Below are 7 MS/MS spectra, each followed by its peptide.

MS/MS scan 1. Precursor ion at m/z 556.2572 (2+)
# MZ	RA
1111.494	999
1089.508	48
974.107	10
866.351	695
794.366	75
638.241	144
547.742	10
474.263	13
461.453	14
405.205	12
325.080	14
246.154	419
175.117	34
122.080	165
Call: DM[Oxidation]EVFLDAR - 90%
Mods: oxidation on M2
Monoisotopic mass: 1110.5016 Da
Share of listed intensity explained: 87%
Backbone bonds with an ion: 3 of 8
Stretches of unproven order: D1-F5, L6-D7
Ion assignments:
1111.494,prec
866.351,b7
246.154,y2
638.241,b5
175.117,y1
474.263,y4
547.742,prec-NH3(2+)

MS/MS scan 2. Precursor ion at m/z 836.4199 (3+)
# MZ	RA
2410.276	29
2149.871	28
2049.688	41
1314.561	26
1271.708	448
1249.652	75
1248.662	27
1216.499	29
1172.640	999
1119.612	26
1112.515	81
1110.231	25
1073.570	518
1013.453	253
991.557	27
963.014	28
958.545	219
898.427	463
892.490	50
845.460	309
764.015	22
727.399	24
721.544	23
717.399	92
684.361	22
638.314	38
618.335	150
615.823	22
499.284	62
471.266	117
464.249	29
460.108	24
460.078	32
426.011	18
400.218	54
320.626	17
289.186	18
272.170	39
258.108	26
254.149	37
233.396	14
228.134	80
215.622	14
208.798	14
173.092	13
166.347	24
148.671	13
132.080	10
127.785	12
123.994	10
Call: SAVSPHIVTVQEFVDPYYQEAK - 90%
Mods: none
Monoisotopic mass: 2506.2380 Da
Share of listed intensity explained: 21%
Backbone bonds with an ion: 8 of 21
Stretches of unproven order: S1-T9, P16-Y17, Y18-K22
Ion assignments:
898.427,y7
1013.453,y8
1112.515,y9
892.490,b9
638.314,y5
991.557,b10
1248.662,b12
1119.612,b11
615.823,b12-H2O(2+)

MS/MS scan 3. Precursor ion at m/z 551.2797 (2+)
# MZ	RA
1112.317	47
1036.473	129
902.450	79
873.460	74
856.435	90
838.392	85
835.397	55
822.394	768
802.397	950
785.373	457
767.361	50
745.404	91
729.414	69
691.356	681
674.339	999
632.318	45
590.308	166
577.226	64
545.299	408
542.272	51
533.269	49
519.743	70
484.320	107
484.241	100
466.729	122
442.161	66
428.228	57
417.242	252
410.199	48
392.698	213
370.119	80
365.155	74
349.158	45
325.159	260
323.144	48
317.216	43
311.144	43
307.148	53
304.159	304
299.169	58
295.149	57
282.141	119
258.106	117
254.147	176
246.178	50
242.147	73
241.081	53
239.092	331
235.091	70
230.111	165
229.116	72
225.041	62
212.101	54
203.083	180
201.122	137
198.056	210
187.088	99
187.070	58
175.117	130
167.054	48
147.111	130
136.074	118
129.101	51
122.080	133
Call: EGIQEQLER - 99%
Mods: none
Monoisotopic mass: 1100.5462 Da
Share of listed intensity explained: 40%
Backbone bonds with an ion: 7 of 8
Stretches of unproven order: E1-G2
Ion assignments:
674.339,y5
802.397,y6
785.373,y6-NH3
545.299,y4
304.159,y2
417.242,y3
392.698,y6-H2O(2+)
175.117,y1
282.141,b3-H2O
187.070,b2
299.169,int. GIQ
542.272,prec-H2O(2+)
410.199,b4-H2O

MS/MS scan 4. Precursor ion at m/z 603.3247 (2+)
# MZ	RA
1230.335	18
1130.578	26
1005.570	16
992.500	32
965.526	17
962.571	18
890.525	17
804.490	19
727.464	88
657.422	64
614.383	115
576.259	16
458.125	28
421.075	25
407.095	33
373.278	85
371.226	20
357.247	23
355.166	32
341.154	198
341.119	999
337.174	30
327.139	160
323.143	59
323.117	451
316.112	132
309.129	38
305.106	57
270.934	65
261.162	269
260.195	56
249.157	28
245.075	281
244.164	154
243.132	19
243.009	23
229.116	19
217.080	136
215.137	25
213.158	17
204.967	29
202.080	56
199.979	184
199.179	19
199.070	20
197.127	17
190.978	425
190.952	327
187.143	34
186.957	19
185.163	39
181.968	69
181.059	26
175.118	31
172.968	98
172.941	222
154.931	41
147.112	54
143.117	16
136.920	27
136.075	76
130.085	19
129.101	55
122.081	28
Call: DEAYLSAVIPK - 99%
Mods: none
Monoisotopic mass: 1204.6340 Da
Share of listed intensity explained: 20%
Backbone bonds with an ion: 7 of 10
Stretches of unproven order: D1-E2, S6-V8
Ion assignments:
245.075,b2
244.164,y2
217.080,a2
316.112,b3
614.383,y6
727.464,y7
136.075,imm. Y
129.101,y1-H2O
147.112,y1
357.247,y3
130.085,y1-NH3
890.525,y8

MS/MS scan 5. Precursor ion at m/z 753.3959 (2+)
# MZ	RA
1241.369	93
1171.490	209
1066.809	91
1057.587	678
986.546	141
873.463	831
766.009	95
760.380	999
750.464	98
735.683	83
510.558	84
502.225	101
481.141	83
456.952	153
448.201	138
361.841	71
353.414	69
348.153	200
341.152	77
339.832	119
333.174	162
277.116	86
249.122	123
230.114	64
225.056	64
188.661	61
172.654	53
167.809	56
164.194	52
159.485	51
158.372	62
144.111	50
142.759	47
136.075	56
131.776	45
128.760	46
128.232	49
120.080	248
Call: ATFEALIAQLDGEK - 90%
Mods: none
Monoisotopic mass: 1504.7773 Da
Share of listed intensity explained: 64%
Backbone bonds with an ion: 6 of 13
Stretches of unproven order: A1-E4, A8-L10, G12-K14
Ion assignments:
760.380,y7
873.463,y8
1057.587,y10
120.080,imm. F
348.153,int. FEA
333.174,y3
986.546,y9
448.201,y4
249.122,int. TF
502.225,b5-H2O
277.116,int. FE

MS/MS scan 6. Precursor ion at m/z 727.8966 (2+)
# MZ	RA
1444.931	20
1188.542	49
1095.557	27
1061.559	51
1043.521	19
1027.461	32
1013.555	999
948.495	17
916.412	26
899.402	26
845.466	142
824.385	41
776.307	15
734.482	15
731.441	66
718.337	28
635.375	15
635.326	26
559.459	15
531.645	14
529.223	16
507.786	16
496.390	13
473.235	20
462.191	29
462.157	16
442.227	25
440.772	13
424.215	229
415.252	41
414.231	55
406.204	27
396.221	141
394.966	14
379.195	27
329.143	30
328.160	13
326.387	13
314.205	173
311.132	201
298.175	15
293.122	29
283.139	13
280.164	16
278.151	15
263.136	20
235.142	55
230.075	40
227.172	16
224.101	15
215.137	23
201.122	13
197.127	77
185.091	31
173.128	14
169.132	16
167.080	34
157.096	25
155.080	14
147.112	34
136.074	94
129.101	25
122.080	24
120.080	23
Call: SGPSIPAPISNSLSK - 90%
Mods: none
Monoisotopic mass: 1453.7777 Da
Share of listed intensity explained: 57%
Backbone bonds with an ion: 5 of 14
Stretches of unproven order: S1-S4, P6-A7, P8-I9, S10-S14
Ion assignments:
1013.555,y10
424.215,b5-H2O
311.132,b4-H2O
845.466,y8
414.231,y8-H2O(2+)
167.080,int. PS-H2O
147.112,y1
185.091,int. PS
329.143,b4
635.326,y6
129.101,y1-H2O
442.227,b5
157.096,int. PS-CO
280.164,int. PSI-H2O
224.101,b3-H2O
298.175,int. PSI
155.080,int. GP
173.128,int. SI-CO
201.122,int. SI

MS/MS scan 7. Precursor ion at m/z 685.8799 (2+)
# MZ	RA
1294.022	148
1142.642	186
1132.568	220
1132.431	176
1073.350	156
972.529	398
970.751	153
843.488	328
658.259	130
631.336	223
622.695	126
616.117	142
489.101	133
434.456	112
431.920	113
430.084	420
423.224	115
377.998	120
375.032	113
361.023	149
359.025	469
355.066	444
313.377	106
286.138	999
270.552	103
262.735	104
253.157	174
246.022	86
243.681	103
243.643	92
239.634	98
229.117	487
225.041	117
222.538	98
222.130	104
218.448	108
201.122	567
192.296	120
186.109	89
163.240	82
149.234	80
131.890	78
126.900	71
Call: DLGLELVENGLAK - 90%
Mods: none
Monoisotopic mass: 1369.7453 Da
Share of listed intensity explained: 38%
Backbone bonds with an ion: 5 of 12
Stretches of unproven order: D1-L2, L6-V7, E8-K13
Ion assignments:
286.138,b3
201.122,a2
229.117,b2
972.529,y9
843.488,y8
631.336,y6
1142.642,y11

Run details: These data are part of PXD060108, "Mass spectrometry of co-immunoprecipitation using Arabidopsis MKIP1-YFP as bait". The origin of the sample is Arabidopsis thaliana. Co-immunoprecipitation with anti-YFP beads coupled to shotgun proteomics was used to identify proteins bound to the plastid protein MKIP1 in Arabidopsis lines expressing MKIP1-YFP, with untransformed wild-type (Col-0) plants as controls. Three independent experiments with multiple replicate plants were analysed separately. Soluble leaf proteins immunoprecipitated with anti-YFP µMACS beads; TCA precipitation, microwave trypsin digestion, optional Phoenix cleanup; nanoAcquity C18 90-min gradient, Q Exactive DDA top12 HCD; MaxQuant. Digestion protease: trypsin. Measured on Q Exactive. The software merged each recognised isotope cluster into one peak at charge 1.